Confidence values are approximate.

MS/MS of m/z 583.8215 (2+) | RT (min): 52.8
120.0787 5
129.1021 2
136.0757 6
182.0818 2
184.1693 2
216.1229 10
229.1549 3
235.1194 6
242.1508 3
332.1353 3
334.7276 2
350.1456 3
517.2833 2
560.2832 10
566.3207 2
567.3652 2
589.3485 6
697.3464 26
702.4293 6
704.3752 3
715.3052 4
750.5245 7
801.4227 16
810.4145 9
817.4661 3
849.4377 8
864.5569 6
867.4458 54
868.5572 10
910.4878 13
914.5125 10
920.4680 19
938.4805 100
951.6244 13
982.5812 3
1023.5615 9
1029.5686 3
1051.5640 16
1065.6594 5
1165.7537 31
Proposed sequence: HPDPLHLGALP (0.99)
Mods: none
Calculated mass: 1165.6244 Da
Intensity explained: 66%
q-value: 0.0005
Measured neutral mass: 1165.628 Da
What each peak is: 229.1549 -> y2, 1029.5686 -> y10, 235.1194 -> b2, 350.1456 -> b3, 560.2832 -> b5, 697.3464 -> b6, 810.4145 -> b7, 867.4458 -> b8, 938.4805 -> b9, 1051.5640 -> b10, 914.5125 -> y9-H2O, 332.1353 -> b3-H2O, 849.4377 -> b8-H2O, 920.4680 -> b9-H2O, 517.2833 -> b10-H2O 2+, 910.4878 -> a9, 242.1508 -> int(LGA), 589.3485 -> int(PLHLGA)

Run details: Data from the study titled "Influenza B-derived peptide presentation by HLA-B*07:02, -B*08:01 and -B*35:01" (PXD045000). The sample was obtained from Homo sapiens. Recorded for this sample: strain: C1R.B*35:01; material: B-lymphoblastoid cells; genotype: transfected with HLA-B*35:01; treatment: uninfected; extract: HLA class I peptides immunopurified with W6/32 antibody; fraction: pool 4. Enzyme field: none; sample not digested. The instrument was Q Exactive.